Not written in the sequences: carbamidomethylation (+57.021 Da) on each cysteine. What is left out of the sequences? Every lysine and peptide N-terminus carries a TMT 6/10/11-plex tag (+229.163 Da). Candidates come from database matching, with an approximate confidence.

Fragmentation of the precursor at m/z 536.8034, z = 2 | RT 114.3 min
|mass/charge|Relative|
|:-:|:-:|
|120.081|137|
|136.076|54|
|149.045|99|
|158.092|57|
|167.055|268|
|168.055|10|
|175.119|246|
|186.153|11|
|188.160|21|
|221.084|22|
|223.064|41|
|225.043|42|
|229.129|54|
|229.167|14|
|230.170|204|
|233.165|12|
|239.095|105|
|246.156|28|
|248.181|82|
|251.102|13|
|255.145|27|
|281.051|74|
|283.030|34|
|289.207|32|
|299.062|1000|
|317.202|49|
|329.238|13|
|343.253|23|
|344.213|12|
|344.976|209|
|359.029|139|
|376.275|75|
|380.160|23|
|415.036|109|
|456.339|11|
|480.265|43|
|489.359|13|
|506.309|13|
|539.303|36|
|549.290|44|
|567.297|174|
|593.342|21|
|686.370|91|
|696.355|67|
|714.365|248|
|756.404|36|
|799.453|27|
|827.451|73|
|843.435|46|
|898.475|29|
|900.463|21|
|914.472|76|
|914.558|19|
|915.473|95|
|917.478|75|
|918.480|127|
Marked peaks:
175.119  y1 +R
246.156  y2 +A
506.309  y4 +FI
593.342  y5 +S
756.404  y6 +Y
317.202  b1 +S
480.265  b2 +Y
567.297  b3 +S
714.365  b4 +F
827.451  b5 +I
158.092  y1-17
229.129  y2-17
549.290  b3-18
696.355  b4-18
289.207  a1
539.303  a3
686.370  a4
799.453  a5
120.081  Imm-F
136.076  Imm-Y
230.170  cleaved tag
Call: SYSFIAR [99%]
Theoretical neutral mass: 1071.5916 Da
Error: +0.6 ppm
Share of listed intensity explained: 37%
Bonds covered: 6 of 6
Protein match: Calcium homeostasis endoplasmic reticulum protein (CHERP, Q8IWX8)
Taxon: Homo sapiens
Neutral mass: 1071.592 Da
Order not shown by the fragments: none

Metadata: Taxonomy: Homo sapiens. The proteins were cleaved with trypsin. Recorded with HCD fragmentation (instrument: Q Exactive).